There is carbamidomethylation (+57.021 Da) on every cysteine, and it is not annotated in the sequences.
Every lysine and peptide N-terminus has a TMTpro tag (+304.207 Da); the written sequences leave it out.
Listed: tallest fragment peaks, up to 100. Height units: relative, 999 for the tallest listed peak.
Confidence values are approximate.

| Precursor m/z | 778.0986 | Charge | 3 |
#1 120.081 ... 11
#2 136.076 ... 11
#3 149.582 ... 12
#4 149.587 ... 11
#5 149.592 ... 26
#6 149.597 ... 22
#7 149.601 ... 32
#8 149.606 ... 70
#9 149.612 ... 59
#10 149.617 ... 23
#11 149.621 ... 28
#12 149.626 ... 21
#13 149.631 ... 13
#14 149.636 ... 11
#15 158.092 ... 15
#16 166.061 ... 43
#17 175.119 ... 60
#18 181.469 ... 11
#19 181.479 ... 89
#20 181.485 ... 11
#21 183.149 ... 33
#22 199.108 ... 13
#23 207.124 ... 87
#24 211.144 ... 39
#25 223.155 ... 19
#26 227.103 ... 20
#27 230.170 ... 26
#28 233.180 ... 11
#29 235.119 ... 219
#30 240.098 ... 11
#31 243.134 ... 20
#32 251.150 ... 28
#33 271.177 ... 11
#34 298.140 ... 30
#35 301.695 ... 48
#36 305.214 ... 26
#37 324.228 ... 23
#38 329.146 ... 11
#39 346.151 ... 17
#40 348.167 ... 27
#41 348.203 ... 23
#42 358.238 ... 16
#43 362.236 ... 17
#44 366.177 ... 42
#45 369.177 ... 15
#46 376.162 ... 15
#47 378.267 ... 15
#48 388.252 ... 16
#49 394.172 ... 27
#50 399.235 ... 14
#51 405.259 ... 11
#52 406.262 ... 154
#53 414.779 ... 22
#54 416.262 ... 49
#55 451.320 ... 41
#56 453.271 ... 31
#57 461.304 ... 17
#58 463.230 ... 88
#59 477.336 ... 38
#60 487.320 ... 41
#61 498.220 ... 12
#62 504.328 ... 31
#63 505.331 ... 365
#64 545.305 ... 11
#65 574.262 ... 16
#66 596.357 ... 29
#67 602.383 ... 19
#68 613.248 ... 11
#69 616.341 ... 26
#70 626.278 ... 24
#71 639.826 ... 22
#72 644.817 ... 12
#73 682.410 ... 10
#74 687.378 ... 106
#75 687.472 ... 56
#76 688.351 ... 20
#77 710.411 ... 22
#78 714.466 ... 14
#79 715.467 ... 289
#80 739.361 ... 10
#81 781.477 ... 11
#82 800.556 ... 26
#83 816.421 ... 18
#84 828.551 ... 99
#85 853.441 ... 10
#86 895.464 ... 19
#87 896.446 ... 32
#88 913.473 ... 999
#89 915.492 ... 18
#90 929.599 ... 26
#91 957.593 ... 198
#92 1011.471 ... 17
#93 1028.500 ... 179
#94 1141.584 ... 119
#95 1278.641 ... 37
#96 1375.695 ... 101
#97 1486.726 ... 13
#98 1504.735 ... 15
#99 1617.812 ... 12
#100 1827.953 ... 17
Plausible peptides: {"TVPLLEPHLDPEAAEQIR": "99%"}
Monoisotopic mass: 2331.2759 Da; Error: -0.8 ppm; Matched intensity: 81%; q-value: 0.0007; Precursor neutral mass: 2331.274 Da; Cleavage: one end was not made by the enzyme; Order not shown by the fragments: Q16-I17
Explained peaks: 158.092 -> y1-NH3; 175.119 -> y1; 183.149 -> int. PL-CO; 199.108 -> int. EP-CO; 207.124 -> int. PH-CO; 211.144 -> int. PL; 223.155 -> int. HL-CO; 227.103 -> int. EP; 235.119 -> int. PH; 243.134 -> int. LE; 251.150 -> int. HL; 271.177 -> y2-NH3; 298.140 -> int. PEA; 305.214 -> cleaved tag; 324.228 -> int. PLL; 329.146 -> int. AEQ; 348.203 -> int. PHL; 366.177 -> int. HLD; 369.177 -> int. PEAA; 378.267 -> a1; 399.235 -> y3-NH3; 406.262 -> b1; 416.262 -> y3; 453.271 -> int. PLLE; 463.230 -> int. PHLD; 477.336 -> a2; 487.320 -> b2-H2O; 498.220 -> int. PEAAE; 505.331 -> b2; 545.305 -> y4; 596.357 -> b8^2; 602.383 -> b3; 616.341 -> y5; 626.278 -> int. PEAAEQ; 639.826 -> y11^2; 687.378 -> y6; 687.472 -> a4; 688.351 -> y12^2; 710.411 -> b10^2; 715.467 -> b4; 800.556 -> a5; 816.421 -> y7; 828.551 -> b5; 895.464 -> y8-H2O; 896.446 -> y8-NH3; 913.473 -> y8; 929.599 -> a6; 957.593 -> b6; 1011.471 -> y9-NH3; 1028.500 -> y9; 1141.584 -> y10; 1278.641 -> y11; 1375.695 -> y12; 1486.726 -> y13-H2O; 1504.735 -> y13; 1617.812 -> y14; 1827.953 -> y16

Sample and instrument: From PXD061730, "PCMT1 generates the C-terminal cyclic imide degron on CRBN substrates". Species listed for the study: Homo sapiens and Mus musculus. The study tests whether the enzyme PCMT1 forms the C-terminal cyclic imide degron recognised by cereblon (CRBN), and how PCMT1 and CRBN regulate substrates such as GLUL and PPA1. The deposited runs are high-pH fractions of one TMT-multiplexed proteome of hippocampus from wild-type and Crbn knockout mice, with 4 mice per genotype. Experimental condition: run type: fraction series; material: hippocampus; tmt channels: wild type and Crbn knockout mice (4 each); fraction: 4. The protease here was trypsin. Precursors were fragmented using HCD; instrument: Orbitrap Eclipse.